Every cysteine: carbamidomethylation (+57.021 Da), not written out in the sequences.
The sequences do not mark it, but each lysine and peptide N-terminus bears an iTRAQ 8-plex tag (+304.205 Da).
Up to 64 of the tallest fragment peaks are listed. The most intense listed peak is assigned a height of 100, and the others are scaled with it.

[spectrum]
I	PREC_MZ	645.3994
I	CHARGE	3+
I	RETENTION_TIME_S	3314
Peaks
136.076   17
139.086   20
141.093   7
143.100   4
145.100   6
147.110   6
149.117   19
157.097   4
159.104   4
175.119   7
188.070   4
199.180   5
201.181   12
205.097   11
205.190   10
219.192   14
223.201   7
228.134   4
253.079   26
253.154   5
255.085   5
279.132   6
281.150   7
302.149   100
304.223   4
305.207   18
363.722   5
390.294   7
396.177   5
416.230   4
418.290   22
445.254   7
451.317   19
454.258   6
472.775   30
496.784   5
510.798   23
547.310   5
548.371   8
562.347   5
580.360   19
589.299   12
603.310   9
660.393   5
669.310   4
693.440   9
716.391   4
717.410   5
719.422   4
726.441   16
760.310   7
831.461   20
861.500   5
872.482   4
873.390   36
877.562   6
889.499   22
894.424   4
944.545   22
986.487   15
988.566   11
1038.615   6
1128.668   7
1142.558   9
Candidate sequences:
- QNLGNLIALIEK [secure, 99%]
Mods: only the fixed ones | Elemental formula: C73[13C]14H152N22[15N]2O24 | Monoisotopic mass: 1933.1822 Da | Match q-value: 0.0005 | Protein's organism: Penaeus vannamei | Specificity: one end was not made by the enzyme | Order taken from the database: Q1-N2
Matched peaks: 451.317 is y_1 | 580.360 is y_2 | 693.440 is y_3 | 877.562 is y_5 | 547.310 is b_2 | 660.393 is b_3 | 717.410 is b_4 | 831.461 is b_5 | 944.545 is b_6 | 1128.668 is b_8 | 562.347 is y_2-H2O

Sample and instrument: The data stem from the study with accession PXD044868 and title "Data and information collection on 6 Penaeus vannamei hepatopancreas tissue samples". Organism: Penaeus vannamei. The sample was digested using trypsin. Analysis was carried out on Q Exactive HF.